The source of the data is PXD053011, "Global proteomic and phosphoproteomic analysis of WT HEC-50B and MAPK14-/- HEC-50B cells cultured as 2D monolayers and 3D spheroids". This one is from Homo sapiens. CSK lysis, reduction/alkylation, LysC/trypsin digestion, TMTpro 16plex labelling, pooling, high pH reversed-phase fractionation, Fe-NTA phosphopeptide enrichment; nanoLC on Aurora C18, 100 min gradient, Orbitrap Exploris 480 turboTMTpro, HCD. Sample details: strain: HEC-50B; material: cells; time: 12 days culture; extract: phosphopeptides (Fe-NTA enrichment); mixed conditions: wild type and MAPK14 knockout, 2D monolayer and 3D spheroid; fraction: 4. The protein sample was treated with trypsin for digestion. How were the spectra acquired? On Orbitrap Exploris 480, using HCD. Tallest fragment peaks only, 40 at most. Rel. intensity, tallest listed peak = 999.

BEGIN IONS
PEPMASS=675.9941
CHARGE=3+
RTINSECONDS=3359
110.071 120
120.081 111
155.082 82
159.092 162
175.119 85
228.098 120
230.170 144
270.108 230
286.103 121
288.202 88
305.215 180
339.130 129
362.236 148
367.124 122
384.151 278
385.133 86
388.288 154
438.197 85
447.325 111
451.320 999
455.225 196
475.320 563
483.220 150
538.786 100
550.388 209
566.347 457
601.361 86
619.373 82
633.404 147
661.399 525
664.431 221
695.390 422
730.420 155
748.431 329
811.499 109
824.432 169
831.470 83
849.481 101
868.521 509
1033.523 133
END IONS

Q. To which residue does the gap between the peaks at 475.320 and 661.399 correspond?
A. The observed gap, 186.079, agrees with the residue mass of tryptophan (W), 186.079.

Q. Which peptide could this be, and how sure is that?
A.
  [TMTpro]-GLWSTDS[Phospho]AEEDK[TMTpro] | near certain, 98%

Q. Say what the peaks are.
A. 159.092 is imm W; 305.215 is tag ion; 362.236 is b1; 447.325 is a2; 451.320 is y1; 475.320 is b2; 566.347 is y2; 633.404 is a3; 661.399 is b3; 695.390 is y3; 730.420 is b4-18; 748.431 is b4; 824.432 is y4; 831.470 is b5-18; 849.481 is b5; 1033.523 is b7-98